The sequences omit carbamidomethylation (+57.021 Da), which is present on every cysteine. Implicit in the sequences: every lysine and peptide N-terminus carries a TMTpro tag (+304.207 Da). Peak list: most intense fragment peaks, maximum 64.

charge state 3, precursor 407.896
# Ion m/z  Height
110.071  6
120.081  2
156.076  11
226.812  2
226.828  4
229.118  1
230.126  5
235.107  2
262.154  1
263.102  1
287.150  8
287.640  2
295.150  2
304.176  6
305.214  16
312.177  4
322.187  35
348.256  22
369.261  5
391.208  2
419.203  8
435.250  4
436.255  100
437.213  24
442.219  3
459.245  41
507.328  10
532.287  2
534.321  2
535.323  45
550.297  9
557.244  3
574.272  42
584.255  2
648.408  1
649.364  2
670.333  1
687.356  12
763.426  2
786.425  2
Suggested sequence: MVIDFRH [very strong, 99%]
Elemental formula: C49[13C]7H89N13[15N]2O13S
Calculated monoisotopic mass: 1220.6661 Da
Explained intensity: 73%
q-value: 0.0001
Precursor neutral mass: 1220.666 Da
Residues the ladder does not order: none
Fragment assignments:
| m/z | ion |
|---|---|
| 436.255 | b(1)+ |
| 535.323 | b(2)+ |
| 574.272 | y(4)+ |
| 459.245 | y(3)+ |
| 305.214 | intact tag |
| 687.356 | y(5)+ |
| 156.076 | y(1)+ |
| 507.328 | a(2)+ |
| 419.203 | int DFR |
| 110.071 | H immonium |
| 304.176 | int FR |
| 230.126 | y(3)++ |
| 312.177 | y(2)+ |
| 442.219 | y(3)-NH3+ |
| 557.244 | y(4)-NH3+ |
| 532.287 | int IDFR |
| 120.081 | F immonium |
| 786.425 | y(6)+ |
| 763.426 | b(4)+ |
| 235.107 | int DF-CO |
| 287.640 | y(4)++ |
| 295.150 | y(2)-NH3+ |
| 229.118 | int ID |
| 263.102 | int DF |
| 648.408 | b(3)+ |
| 670.333 | y(5)-NH3+ |

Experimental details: enzyme=trypsin. Spectra from Orbitrap Fusion Lumos.